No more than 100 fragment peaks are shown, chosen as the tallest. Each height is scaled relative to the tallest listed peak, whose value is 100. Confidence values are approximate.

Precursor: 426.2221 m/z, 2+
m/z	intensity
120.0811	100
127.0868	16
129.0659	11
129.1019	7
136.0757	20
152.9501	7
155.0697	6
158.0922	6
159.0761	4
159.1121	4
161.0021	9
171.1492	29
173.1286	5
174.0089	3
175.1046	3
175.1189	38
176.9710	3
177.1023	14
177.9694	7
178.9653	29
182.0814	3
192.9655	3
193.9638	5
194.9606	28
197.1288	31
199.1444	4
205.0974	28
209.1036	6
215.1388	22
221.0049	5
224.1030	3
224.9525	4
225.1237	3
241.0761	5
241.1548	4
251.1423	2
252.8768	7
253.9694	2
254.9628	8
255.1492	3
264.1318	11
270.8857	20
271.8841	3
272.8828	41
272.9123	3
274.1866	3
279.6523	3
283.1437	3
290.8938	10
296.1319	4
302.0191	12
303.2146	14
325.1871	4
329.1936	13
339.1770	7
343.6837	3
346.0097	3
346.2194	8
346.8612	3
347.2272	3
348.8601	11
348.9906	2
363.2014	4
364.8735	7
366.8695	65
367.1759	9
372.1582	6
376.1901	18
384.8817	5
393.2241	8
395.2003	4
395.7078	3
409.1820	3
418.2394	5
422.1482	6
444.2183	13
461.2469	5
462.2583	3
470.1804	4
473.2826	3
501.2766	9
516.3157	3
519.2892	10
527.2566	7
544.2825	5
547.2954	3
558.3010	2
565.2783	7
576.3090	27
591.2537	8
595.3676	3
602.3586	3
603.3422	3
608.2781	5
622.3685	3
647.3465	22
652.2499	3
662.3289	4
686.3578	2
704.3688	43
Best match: FGAGGTSVR (99%)
Modified residues: none
Precursor error: -0.1 ppm
Source protein: Sushi domain-containing protein (PTSG_12546, F2UEB6)
Protein positions: 736-744
Observed mass: 850.430 Da
Annotated peaks: y1 = 175.1189, y2 = 274.1866, y5 = 519.2892, y6 = 576.3090, y7 = 647.3465, y8 = 704.3688, b2 = 205.0974, y1-NH3 = 158.0922, y5-H2O = 501.2766, y5-H2O++ = 251.1423, y6-H2O = 558.3010, y6-H2O++ = 279.6523, y8-H2O = 686.3578, y8-H2O++ = 343.6837, a2 = 177.1023, imm F = 120.0811

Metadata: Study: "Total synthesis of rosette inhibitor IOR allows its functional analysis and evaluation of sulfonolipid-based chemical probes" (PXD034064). The protease here was trypsin.